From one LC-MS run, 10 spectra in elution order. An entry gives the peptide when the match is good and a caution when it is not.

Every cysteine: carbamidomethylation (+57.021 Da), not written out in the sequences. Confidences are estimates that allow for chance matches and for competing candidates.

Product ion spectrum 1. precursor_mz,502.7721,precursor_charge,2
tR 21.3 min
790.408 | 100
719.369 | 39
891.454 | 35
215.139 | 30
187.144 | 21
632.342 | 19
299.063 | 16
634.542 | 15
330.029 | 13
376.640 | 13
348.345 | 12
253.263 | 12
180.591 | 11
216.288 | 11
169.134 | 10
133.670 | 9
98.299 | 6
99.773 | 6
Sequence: LTASGAIESR 0.90
Modified residues: none
Theoretical neutral mass: 1003.5298 Da
Source protein: Trigger factor (tig, A0A0D8FY46)
Precursor neutral mass: 1003.530 Da
Assignments:
| m/z | ion |
|---|---|
| 187.144 | a2 |
| 215.139 | b2 |
| 632.342 | y6 |
| 719.369 | y7 |
| 790.408 | y8 |
| 891.454 | y9 |

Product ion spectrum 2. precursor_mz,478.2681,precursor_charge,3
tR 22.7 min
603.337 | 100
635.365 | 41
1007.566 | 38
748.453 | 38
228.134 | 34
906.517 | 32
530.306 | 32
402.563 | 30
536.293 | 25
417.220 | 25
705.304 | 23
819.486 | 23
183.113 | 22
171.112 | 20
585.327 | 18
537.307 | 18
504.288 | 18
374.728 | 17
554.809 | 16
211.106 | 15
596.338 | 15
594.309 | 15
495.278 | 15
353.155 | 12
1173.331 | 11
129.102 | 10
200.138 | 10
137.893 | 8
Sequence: INPTTSAIVH(ox)HVK 0.35 / INPTTSAIVHH(ox)VK 0.35
Positional isomers that this scan does not fully resolve.
Precursor neutral mass: 1431.782 Da
Assignments under the best match:
| m/z | ion |
|---|---|
| 129.102 | y1-18 |
| 200.138 | a2 |
| 211.106 | b2-17 |
| 228.134 | b2 |
| 374.728 | y6^2 |
| 402.563 | y11^3 |
| 495.278 | y9-18^2 |
| 504.288 | y9^2 |
| 536.293 | y4 |
| 554.809 | y10^2 |
| 594.309 | b11^2 |
| 603.337 | y11^2 |
| 635.365 | y5 |
| 748.453 | y6 |
| 819.486 | y7 |
| 906.517 | y8 |
| 1007.566 | y9 |

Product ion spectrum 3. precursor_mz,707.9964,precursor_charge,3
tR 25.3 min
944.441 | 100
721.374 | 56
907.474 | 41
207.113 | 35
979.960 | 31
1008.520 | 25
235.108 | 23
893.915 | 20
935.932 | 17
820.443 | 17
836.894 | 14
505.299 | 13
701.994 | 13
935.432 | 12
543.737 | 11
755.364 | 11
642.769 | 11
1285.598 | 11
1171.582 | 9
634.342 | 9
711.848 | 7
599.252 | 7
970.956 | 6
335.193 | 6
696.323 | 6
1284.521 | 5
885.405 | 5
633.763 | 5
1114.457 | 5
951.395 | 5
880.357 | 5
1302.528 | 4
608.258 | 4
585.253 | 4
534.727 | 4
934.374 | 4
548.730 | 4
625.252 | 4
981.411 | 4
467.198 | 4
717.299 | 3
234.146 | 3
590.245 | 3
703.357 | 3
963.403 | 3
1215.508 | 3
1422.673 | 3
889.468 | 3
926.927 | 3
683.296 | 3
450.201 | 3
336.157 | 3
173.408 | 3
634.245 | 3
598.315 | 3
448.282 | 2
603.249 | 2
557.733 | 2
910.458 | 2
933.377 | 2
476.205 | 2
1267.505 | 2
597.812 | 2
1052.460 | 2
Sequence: YATNYSHNYTSVSEGLTSK 0.99
Modified residues: none
Theoretical neutral mass: 2120.9651 Da
Source protein: Leucine-specific-binding protein (livK, A0A0D8FQH3)
Precursor neutral mass: 2120.967 Da
Assignments:
| m/z | ion |
|---|---|
| 207.113 | a2 |
| 234.146 | y2 |
| 235.108 | b2 |
| 335.193 | y3 |
| 336.157 | b3 |
| 448.282 | y4 |
| 450.201 | b4 |
| 467.198 | b8-18^2 |
| 476.205 | b8^2 |
| 505.299 | y5 |
| 548.730 | b9-18^2 |
| 557.733 | b9^2 |
| 599.252 | b10-18^2 |
| 608.258 | b10^2 |
| 634.342 | y6 |
| 642.769 | b11-18^2 |
| 701.994 | p-18^3 |
| 703.357 | y7-18 |
| 711.848 | y13^2 |
| 721.374 | y7 |
| 755.364 | y14^2 |
| 820.443 | y8 |
| 836.894 | y15^2 |
| 889.468 | y9-18 |
| 893.915 | y16^2 |
| 907.474 | y9 |
| 933.377 | b8-18 |
| 934.374 | b8-17 |
| 935.432 | y17-18^2 |
| 935.932 | y17-18^2 13C |
| 944.441 | y17^2 |
| 951.395 | b8 |
| 970.956 | y18-18^2 |
| 979.960 | y18^2 |
| 1008.520 | y10 |
| 1114.457 | b9 |
| 1171.582 | y11 |
| 1215.508 | b10 |
| 1284.521 | b11-18 |
| 1302.528 | b11 |

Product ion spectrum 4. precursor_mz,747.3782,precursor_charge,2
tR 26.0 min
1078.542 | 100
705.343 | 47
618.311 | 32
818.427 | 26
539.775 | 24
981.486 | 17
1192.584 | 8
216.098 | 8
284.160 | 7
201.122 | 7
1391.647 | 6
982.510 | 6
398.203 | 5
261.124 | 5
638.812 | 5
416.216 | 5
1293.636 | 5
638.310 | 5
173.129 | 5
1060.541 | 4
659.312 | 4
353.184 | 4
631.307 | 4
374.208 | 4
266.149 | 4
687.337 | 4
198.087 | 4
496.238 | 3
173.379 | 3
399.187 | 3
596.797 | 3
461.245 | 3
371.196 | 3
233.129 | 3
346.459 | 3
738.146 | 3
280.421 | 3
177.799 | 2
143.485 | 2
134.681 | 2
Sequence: LSTNPYLSPSSAQ(deam)K 0.85
Modified residues: deamidation on Q13
Theoretical neutral mass: 1492.7409 Da
Source protein: DUF8094 domain-containing protein (FEAC_28360, A0A0D8FQL1)
Precursor neutral mass: 1492.742 Da
Assignments:
| m/z | ion |
|---|---|
| 173.129 | a2 |
| 198.087 | internal TN-18 |
| 201.122 | b2 |
| 216.098 | internal TN |
| 233.129 | internal PY-28 |
| 261.124 | internal PY |
| 284.160 | b3-18 |
| 374.208 | internal PYL |
| 398.203 | b4-18 |
| 399.187 | b4-17 |
| 416.216 | b4 |
| 496.238 | b5-17 |
| 539.775 | y10^2 |
| 596.797 | y11^2 |
| 618.311 | y6 |
| 638.310 | y12-18^2 |
| 638.812 | y12-17^2 |
| 687.337 | y7-18 |
| 705.343 | y7 |
| 818.427 | y8 |
| 981.486 | y9 |
| 1060.541 | b10 |
| 1078.542 | y10 |
| 1192.584 | y11 |
| 1293.636 | y12 |

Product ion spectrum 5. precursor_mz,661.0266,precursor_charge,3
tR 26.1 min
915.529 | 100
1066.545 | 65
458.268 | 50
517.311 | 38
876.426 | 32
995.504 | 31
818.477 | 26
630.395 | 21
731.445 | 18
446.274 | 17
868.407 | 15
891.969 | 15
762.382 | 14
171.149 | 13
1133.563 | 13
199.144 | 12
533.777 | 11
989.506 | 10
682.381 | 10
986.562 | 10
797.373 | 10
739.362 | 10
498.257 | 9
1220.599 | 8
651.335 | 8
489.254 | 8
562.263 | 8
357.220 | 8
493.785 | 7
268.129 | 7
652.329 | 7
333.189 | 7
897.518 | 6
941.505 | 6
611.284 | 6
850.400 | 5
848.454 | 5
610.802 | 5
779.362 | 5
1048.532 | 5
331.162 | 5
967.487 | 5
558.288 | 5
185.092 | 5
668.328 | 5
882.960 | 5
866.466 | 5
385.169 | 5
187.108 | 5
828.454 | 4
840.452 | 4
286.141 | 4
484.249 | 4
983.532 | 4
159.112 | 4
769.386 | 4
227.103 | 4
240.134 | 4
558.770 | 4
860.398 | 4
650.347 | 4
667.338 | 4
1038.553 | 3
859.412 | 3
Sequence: VVEKPEPSEAPSTLAITGR 0.99
Modified residues: none
Theoretical neutral mass: 1980.0528 Da
Source protein: UTP--glucose-1-phosphate uridylyltransferase (gtaB, A0A0D8FWZ8)
Precursor neutral mass: 1980.058 Da
Assignments:
| m/z | ion |
|---|---|
| 171.149 | a2 |
| 185.092 | internal PS |
| 199.144 | b2 |
| 227.103 | internal PE |
| 268.129 | internal PST-18 |
| 286.141 | internal PST |
| 333.189 | y3 |
| 357.220 | y7-18^2 |
| 446.274 | y4 |
| 458.268 | y9^2 |
| 489.254 | b9-18^2 |
| 493.785 | y10^2 |
| 498.257 | b9^2 |
| 517.311 | y5 |
| 533.777 | b10^2 |
| 630.395 | y6 |
| 650.347 | y13^2 |
| 667.338 | b13-18^2 |
| 682.381 | b6 |
| 731.445 | y7 |
| 818.477 | y8 |
| 848.454 | b8-18 |
| 866.466 | b8 |
| 882.960 | y17-18^2 |
| 891.969 | y17^2 |
| 897.518 | y9-18 |
| 915.529 | y9 |
| 941.505 | y18^2 |
| 986.562 | y10 |
| 995.504 | b9 |
| 1038.553 | a10 |
| 1048.532 | b10-18 |
| 1066.545 | b10 |

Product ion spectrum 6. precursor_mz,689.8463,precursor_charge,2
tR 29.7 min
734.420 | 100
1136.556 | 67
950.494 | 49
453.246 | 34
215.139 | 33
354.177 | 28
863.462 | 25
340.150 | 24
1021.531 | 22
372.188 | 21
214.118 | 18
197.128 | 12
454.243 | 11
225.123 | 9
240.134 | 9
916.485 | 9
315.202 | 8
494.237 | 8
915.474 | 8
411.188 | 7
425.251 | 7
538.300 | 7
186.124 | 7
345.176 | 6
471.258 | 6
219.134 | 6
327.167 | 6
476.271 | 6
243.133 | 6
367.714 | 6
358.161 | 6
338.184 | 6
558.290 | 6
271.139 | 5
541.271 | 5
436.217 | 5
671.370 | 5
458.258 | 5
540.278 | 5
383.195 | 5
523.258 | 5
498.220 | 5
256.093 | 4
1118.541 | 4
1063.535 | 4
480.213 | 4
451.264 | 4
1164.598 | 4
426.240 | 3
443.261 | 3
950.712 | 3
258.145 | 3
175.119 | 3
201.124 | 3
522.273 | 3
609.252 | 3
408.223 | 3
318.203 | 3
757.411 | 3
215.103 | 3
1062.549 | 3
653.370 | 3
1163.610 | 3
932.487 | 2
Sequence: EIDASQ(deam)PVSIYR 0.99
Modified residues: deamidation on Q6
Theoretical neutral mass: 1377.6776 Da
Source protein: Threonine--tRNA ligase (thrZ, A0A0D8FXE8)
Precursor neutral mass: 1377.678 Da
Assignments:
| m/z | ion |
|---|---|
| 175.119 | y1 |
| 197.128 | internal PV |
| 201.124 | internal SI |
| 215.139 | a2 |
| 225.123 | b2-18 |
| 243.133 | b2 |
| 338.184 | y2 |
| 340.150 | b3-18 |
| 358.161 | b3 |
| 367.714 | y6^2 |
| 411.188 | b4-18 |
| 451.264 | y3 |
| 498.220 | b5-18 |
| 538.300 | y4 |
| 734.420 | y6 |
| 863.462 | y7 |
| 932.487 | y8-18 |
| 950.494 | y8 |
| 1021.531 | y9 |
| 1118.541 | y10-18 |
| 1136.556 | y10 |

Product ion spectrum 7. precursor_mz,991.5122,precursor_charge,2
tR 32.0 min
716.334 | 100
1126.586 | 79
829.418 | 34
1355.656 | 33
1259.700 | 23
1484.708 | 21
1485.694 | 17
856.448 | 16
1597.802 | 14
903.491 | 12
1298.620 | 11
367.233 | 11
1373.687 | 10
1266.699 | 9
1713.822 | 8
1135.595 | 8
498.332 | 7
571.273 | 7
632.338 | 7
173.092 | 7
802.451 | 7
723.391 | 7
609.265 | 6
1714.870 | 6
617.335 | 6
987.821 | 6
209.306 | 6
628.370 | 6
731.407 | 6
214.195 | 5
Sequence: VVSVLEGGDPTVIPNSEGGR 0.90
Modified residues: none
Theoretical neutral mass: 1981.0116 Da
Source protein: Chaperone protein DnaK (dnaK, A0A0D8FY77)
Precursor neutral mass: 1981.010 Da
Assignments:
| m/z | ion |
|---|---|
| 367.233 | b4-18 |
| 498.332 | b5 |
| 716.334 | y7 |
| 829.418 | y8 |
| 856.448 | b9 |
| 1126.586 | y11 |
| 1135.595 | b12-18 |
| 1266.699 | b13 |
| 1298.620 | y13 |
| 1355.656 | y14 |
| 1484.708 | y15 |
| 1597.802 | y16 |

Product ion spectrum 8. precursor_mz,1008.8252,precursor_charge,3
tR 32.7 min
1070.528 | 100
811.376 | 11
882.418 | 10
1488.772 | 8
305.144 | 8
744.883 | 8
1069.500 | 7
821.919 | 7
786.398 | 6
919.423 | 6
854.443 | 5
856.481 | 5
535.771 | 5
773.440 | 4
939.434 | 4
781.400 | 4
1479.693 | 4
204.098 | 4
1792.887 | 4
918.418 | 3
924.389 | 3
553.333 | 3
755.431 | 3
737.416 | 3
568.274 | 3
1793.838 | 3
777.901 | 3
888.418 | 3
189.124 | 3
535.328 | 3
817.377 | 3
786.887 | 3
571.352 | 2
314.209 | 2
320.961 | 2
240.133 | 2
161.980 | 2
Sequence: no peptide assigned
Precursor neutral mass: 3023.454 Da

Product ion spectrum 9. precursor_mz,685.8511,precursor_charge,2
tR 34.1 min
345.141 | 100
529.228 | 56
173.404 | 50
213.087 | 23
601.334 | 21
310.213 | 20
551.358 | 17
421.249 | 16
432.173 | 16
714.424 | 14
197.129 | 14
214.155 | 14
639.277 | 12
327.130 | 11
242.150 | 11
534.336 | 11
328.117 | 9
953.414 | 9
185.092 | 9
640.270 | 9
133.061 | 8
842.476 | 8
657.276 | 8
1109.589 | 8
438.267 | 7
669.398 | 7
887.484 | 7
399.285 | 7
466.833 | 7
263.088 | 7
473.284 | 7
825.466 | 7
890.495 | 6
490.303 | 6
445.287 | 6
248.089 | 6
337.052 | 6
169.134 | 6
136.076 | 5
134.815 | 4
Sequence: QLPVIYQPSPDN 0.99
Modified residues: none
Theoretical neutral mass: 1369.6878 Da
Source protein: Periplasmic oligopeptide-binding protein (oppA, A0A0D8FXN5)
Precursor neutral mass: 1369.688 Da
Assignments:
| m/z | ion |
|---|---|
| 133.061 | y1 |
| 136.076 | immonium Y |
| 169.134 | internal PV-28 |
| 185.092 | internal PS |
| 197.129 | internal PV |
| 213.087 | internal PD |
| 214.155 | a2 |
| 242.150 | b2 |
| 248.089 | y2 |
| 310.213 | internal LPV |
| 327.130 | y3-18 |
| 328.117 | y3-17 |
| 345.141 | y3 |
| 421.249 | b4-17 |
| 432.173 | y4 |
| 438.267 | b4 |
| 529.228 | y5 |
| 534.336 | b5-17 |
| 551.358 | b5 |
| 601.334 | internal PVIYQ |
| 639.277 | y6-18 |
| 657.276 | y6 |
| 714.424 | b6 |
| 825.466 | b7-17 |
| 842.476 | b7 |

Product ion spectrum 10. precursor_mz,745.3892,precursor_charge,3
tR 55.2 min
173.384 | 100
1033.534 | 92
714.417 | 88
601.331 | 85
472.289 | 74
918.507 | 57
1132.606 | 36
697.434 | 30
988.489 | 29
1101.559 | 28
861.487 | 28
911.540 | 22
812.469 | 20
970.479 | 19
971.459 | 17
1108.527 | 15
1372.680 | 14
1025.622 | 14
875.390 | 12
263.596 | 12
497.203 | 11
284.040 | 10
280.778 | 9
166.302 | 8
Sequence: GLSEAQAMSLIVN(deam)GFIEPVTR selected as M+1 0.90
Modified residues: deamidation on N13
Theoretical neutral mass: 2232.1460 Da
Source protein: FeS cluster assembly protein SufB (sufB, A0A0D8FY05)
Precursor neutral mass: 2233.146 Da (M+1 peak)
Assignments:
| m/z | ion |
|---|---|
| 472.289 | y4 |
| 601.331 | y5 |
| 714.417 | y6 |
| 861.487 | y7 |
| 875.390 | b9 |
| 918.507 | y8 |
| 970.479 | b10-18 |
| 971.459 | b10-17 |
| 988.489 | b10 |
| 1033.534 | y9 |
| 1101.559 | b11 |
| 1132.606 | y10 |
| 1372.680 | b14 |

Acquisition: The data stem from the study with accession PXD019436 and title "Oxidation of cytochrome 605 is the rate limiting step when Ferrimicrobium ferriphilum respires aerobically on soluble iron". This sample is of Ferrimicrobium acidiphilum DSM 19497 origin. Experimental condition: strain: DSM 19497; material: cells. Digestion enzyme: trypsin. Note that the data were acquired on Orbitrap Fusion with HCD fragmentation.